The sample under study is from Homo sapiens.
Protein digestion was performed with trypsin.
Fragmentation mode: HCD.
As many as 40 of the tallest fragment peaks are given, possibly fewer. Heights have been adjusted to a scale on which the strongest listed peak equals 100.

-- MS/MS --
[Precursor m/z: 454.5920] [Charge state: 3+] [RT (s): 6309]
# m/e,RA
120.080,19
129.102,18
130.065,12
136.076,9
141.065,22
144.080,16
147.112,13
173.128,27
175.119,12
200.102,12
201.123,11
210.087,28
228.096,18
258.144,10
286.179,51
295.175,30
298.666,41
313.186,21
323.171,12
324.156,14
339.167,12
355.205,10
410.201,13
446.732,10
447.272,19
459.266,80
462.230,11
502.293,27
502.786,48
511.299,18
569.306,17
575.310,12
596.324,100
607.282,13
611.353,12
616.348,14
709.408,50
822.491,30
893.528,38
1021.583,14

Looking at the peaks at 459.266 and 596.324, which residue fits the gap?
The two peaks differ by 137.058; this matches histidine (H), residue mass 137.059.

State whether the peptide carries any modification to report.
Yes, the peptide is modified: carbamylation on the N-terminus.

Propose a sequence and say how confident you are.
1. (carb)-PSIQALIHGLNR (0.99)

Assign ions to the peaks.
596.324: y5
459.266: y4
709.408: y6
502.786: y9-NH3++
298.666: y5++
893.528: y8
822.491: y7
210.087: b2-H2O
173.128: SI-CO internal
141.065: b1
313.186: a3
447.272: y8++
228.096: b2
511.299: y9++
1021.583: y9
323.171: b3-H2O
200.102: a2
611.353: y11++
175.119: y1
201.123: SI internal
355.205: y6++

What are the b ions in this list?
b1 and b2.

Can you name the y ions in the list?
y1, y4, y5, y6, y7, y8, y9 and y11.

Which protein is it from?
26S proteasome non-ATPase regulatory subunit 14 (PSMD14, O00487), residues 187 to 198.